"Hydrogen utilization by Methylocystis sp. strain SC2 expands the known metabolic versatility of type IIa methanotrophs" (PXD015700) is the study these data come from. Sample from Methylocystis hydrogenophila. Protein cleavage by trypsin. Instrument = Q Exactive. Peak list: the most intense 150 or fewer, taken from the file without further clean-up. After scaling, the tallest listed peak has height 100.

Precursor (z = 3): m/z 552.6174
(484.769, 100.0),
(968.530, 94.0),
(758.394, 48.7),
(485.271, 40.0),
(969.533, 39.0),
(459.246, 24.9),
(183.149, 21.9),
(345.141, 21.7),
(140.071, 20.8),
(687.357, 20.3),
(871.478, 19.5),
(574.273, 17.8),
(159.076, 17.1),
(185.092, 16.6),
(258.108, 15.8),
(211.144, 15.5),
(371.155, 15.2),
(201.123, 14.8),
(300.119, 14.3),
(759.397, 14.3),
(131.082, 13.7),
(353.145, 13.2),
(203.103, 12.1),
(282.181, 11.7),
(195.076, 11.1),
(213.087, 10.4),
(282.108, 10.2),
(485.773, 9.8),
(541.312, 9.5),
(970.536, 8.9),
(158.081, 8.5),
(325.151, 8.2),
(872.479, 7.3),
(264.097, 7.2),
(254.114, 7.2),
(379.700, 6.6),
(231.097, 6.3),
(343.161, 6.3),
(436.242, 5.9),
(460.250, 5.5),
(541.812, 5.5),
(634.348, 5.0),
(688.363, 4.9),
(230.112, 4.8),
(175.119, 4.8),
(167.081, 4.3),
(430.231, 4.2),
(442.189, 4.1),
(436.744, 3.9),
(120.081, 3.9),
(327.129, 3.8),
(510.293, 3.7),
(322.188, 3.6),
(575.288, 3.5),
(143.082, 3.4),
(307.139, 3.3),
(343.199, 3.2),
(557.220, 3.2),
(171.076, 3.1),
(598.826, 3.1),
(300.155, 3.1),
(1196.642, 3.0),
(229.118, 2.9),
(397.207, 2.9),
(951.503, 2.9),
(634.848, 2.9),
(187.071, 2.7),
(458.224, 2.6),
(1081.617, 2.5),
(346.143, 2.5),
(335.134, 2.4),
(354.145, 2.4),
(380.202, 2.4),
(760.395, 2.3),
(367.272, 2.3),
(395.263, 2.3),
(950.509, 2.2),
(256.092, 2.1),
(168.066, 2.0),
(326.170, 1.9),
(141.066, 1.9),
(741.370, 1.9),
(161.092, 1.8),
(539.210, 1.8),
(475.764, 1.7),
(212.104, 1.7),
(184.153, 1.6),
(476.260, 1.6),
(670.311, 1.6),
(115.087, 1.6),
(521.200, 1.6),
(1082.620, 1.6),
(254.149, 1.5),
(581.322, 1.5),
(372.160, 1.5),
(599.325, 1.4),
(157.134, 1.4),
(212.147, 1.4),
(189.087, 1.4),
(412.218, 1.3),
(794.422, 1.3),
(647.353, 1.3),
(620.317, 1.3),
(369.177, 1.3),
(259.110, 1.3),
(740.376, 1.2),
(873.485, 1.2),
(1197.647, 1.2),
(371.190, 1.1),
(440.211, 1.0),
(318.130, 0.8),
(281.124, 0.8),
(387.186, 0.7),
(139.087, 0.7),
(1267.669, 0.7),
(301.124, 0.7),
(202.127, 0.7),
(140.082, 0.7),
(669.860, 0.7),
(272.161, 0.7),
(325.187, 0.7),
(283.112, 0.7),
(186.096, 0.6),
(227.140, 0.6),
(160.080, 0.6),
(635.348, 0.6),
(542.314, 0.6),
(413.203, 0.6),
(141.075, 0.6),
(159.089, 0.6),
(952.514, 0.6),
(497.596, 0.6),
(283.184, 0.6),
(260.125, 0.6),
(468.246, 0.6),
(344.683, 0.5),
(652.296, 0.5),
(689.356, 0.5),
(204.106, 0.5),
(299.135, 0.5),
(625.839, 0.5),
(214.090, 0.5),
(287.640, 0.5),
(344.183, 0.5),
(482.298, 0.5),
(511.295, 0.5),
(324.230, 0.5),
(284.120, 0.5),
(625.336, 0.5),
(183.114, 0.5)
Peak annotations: 484.77 = y8++, 968.53 = y8, 758.39 = y6, 485.27 = y8++ 13C, 969.53 = y8 13C, 459.25 = y3, 183.15 = IP-CO internal, 345.14 = SAAD internal, 687.36 = y5, 871.48 = y7, 574.27 = y4, 159.08 = SA internal, 258.11 = AAD internal, 211.14 = IP internal, 371.16 = b4-H2O, 201.12 = DI-CO internal, 300.12 = b3-H2O, 759.40 = y6 13C, 131.08 = SA-CO internal, 203.10 = a2, 282.18 = PLA internal, 213.09 = b2-H2O, 485.77 = y8++ 13C2, 541.31 = y9++, 970.54 = y8 13C2, 872.48 = y7 13C, 379.70 = y6++, 231.10 = b2, 436.24 = y7++, 460.25 = y3 13C, 541.81 = y9++ 13C, 634.35 = y11++, 688.36 = y5 13C, 230.11 = SAA internal, 175.12 = y1, 442.19 = b5-H2O, 436.74 = y7++ 13C, 120.08 = Imm-F, 510.29 = PLAID internal, 322.19 = y2, 143.08 = AA internal, 557.22 = b6-H2O, 171.08 = TS-H2O internal, 598.83 = y10++, 300.16 = ADI internal, 1196.64 = y10, 229.12 = DI internal, 397.21 = ADIP internal, 951.50 = y8-NH3, 634.85 = y11++ 13C, 187.07 = AD internal, 1081.62 = y9, 346.14 = SAAD internal 13C, 380.20 = y6++ 13C, 760.40 = y6 13C2, 395.26 = IPLA internal, 326.17 = DIP internal, 141.07 = SA-H2O internal, 741.37 = b14++, 161.09 = TS-CO internal, 475.76 = y8-H2O++, 212.10 = SAA-H2O internal, 184.15 = IP-CO internal 13C, 115.09 = AA-CO internal, 1082.62 = y9 13C, 372.16 = b4-H2O 13C, 599.33 = y10++ 13C, 212.15 = IP internal 13C, 189.09 = TS internal, 647.35 = PLAIDH internal, 259.11 = AAD internal 13C, 873.49 = y7 13C2, 1197.65 = y10 13C, 371.19 = y6-NH3++, 318.13 = b3, 1267.67 = y11, 301.12 = b3-H2O 13C, 202.13 = DI-CO internal 13C, 669.86 = y12++, 160.08 = SA internal 13C, 635.35 = y11++ 13C2, 542.31 = y9++ 13C2, 952.51 = y8-NH3 13C, 283.18 = PLA internal 13C, 260.13 = TSA internal, 204.11 = a2 13C, 625.84 = y11-H2O++ 13C, 214.09 = b2-H2O 13C, 287.64 = y4++, 344.18 = y5++, 511.30 = PLAID internal 13C, 324.23 = IPL internal, 625.34 = y11-H2O++
Best hit: ETSAADIPLAIDHFR
Probability correct: 0.99
Molecular formula: C73H114N20O24; Calculated monoisotopic mass: 1654.8315 Da; Backbone bonds with an ion: 13 of 14; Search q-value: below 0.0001; Measured neutral mass: 1654.830 Da; Stretches of unproven order: E1-T2